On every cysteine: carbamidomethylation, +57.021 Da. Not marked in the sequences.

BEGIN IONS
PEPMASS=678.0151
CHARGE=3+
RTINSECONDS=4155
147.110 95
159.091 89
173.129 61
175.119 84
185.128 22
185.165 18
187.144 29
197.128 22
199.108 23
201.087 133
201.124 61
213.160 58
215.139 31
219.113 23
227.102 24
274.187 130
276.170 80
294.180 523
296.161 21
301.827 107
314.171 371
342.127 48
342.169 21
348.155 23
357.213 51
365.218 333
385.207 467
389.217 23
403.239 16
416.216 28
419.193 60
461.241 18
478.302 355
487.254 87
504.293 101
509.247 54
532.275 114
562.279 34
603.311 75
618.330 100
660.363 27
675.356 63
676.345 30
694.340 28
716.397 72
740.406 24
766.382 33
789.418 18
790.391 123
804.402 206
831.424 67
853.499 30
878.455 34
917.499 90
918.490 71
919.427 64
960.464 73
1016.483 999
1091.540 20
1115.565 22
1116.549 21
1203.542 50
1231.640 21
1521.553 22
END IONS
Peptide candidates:
* KM[+15.9949]GATIWLVPEDICQVR [0.98]
Calculated mass: 2031.0282 Da
Precursor error: -2.3 ppm
Source protein: Fimbrin (SMACR_06170, A0A8S8ZRL9)
Position in protein: 614-630
Species: Sordaria macrospora
Measured neutral mass: 2031.023 Da
Peak annotations: y1 (175.119); y2 (274.187); y4 (562.279); y5 (675.356); y6 (790.391); y7 (919.427); y8 (1016.483); y9 (1115.565); b6 (618.330); b7 (804.402); b8 (917.499); b7-CH4SO (740.406); b8-CH4SO (853.499); PED internal (342.127); immonium W (159.091)

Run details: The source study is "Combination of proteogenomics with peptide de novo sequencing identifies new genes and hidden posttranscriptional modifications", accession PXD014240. This sample is of Sordaria macrospora origin. Proteolysis: trypsin.